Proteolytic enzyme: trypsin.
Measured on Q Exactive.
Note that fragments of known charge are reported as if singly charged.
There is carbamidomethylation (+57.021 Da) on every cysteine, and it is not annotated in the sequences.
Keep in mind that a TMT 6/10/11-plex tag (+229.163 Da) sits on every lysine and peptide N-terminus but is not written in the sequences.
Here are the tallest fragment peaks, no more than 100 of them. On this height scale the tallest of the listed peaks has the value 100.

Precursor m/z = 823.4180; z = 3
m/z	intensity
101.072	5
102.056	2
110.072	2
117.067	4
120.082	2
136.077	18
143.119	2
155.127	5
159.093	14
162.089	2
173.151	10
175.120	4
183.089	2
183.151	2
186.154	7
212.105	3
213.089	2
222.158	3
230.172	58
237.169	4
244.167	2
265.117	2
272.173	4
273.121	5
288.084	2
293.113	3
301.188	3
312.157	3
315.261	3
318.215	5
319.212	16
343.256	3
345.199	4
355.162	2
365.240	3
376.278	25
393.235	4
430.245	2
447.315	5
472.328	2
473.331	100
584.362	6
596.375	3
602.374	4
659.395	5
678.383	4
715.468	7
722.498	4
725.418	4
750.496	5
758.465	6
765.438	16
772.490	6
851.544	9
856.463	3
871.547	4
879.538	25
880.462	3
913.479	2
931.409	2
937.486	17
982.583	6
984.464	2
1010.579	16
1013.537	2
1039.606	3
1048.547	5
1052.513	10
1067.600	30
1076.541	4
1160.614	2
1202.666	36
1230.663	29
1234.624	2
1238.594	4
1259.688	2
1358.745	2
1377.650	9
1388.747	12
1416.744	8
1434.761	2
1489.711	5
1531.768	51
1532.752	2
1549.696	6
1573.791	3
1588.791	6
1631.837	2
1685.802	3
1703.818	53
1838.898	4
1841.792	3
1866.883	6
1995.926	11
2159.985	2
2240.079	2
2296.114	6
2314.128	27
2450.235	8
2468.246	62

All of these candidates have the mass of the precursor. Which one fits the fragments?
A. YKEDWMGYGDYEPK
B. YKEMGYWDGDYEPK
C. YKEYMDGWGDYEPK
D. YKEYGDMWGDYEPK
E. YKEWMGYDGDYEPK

It's B: YKEMGYWDGDYEPK.

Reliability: 0.99
Fragment assignments:
* 102.056 = Imm-E
* 136.077 = Imm-Y
* 159.093 = Imm-W
* 230.172 = tag ion
* 237.169 = y2++
* 265.117 = int. YE-CO
* 288.084 = int. DGD
* 293.113 = int. YE
* 365.240 = a1
* 376.278 = y1
* 393.235 = b1
* 473.331 = y2
* 584.362 = y3-H2O
* 602.374 = y3
* 722.498 = a2
* 750.496 = b2
* 765.438 = y4
* 851.544 = a3
* 879.538 = b3
* 880.462 = y5
* 937.486 = y6
* 982.583 = a4
* 1010.579 = b4
* 1039.606 = a5
* 1052.513 = y7
* 1067.600 = b5
* 1202.666 = a6
* 1230.663 = b6
* 1234.624 = prec++
* 1238.594 = y8
* 1388.747 = a7
* 1416.744 = b7
* 1531.768 = b8
* 1588.791 = b9
* 1685.802 = b10-H2O
* 1703.818 = b10
* 1838.898 = a11
* 1866.883 = b11
* 1995.926 = b12
* 2468.246 = prec